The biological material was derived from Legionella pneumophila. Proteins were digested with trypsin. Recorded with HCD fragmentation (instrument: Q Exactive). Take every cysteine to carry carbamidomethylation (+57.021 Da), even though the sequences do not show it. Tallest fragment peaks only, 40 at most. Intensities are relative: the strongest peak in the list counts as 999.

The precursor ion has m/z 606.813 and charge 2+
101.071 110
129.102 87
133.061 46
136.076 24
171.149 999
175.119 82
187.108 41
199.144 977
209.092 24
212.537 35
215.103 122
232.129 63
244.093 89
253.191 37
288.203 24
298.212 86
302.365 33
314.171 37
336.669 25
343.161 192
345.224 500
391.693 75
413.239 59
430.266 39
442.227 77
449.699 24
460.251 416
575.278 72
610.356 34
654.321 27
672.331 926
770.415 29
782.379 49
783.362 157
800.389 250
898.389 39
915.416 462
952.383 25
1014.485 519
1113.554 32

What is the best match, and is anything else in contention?
VVVDQPDN[+0.9840]GLR (very high)

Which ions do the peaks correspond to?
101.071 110 imm(Q)
129.102 87 ?
133.061 46 ?
136.076 24 ?
171.149 999 a2
175.119 82 y1
187.108 41 int VD-CO
199.144 977 b2
209.092 24 ?
212.537 35 ?
215.103 122 int VD
232.129 63 ?
244.093 89 int DQ
253.191 37 ?
288.203 24 y2
298.212 86 b3
302.365 33 ?
314.171 37 int VVD
336.669 25 y6++
343.161 192 int VDQ
345.224 500 y3
391.693 75 y7-H2O++
413.239 59 b4
430.266 39 ?
442.227 77 int VVDQ
449.699 24 y8-NH3++
460.251 416 y4
575.278 72 y5
610.356 34 ?
654.321 27 y6-H2O
672.331 926 y6
770.415 29 ?
782.379 49 y7-H2O
783.362 157 y7-NH3
800.389 250 y7
898.389 39 y8-NH3
915.416 462 y8
952.383 25 ?
1014.485 519 y9
1113.554 32 y10

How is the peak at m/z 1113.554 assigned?
The ion observed at m/z 1113.554 is y10. It represents the last 10 residues (VVDQPDNGLR), charge 1+.

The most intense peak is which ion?
The ion a2 accounts for m/z 171.149: the first 2 residues (VV), charge 1+, minus CO.